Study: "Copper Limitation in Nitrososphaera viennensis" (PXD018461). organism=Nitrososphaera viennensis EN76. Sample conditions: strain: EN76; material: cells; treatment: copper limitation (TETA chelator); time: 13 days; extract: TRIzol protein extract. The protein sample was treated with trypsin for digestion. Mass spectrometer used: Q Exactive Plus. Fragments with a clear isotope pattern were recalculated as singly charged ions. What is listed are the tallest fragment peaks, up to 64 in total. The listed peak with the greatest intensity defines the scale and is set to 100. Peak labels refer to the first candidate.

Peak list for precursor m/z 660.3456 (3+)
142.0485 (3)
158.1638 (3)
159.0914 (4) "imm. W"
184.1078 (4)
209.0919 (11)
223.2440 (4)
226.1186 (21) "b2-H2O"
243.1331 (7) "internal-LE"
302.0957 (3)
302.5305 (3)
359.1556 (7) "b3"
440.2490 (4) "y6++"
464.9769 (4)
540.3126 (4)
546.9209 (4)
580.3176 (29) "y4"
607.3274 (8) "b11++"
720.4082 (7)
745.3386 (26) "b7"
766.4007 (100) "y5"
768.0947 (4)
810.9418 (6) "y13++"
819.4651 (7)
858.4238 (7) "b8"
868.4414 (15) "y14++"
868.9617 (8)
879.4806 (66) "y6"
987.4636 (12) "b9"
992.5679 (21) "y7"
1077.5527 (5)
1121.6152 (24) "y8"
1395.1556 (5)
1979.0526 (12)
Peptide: DKDADSLLEIIWNRYK, probability 0.99
Modifications: none
Molecular formula: C89H139N23O28
Precursor error: -0.5 ppm
Intensity explained: 80%
Cleavages seen: 8 of 15
Organism: Nitrososphaera viennensis
Precursor neutral mass: 1978.015 Da
Residues whose order the peaks leave open: D1-K2, A4-L7, N13-K16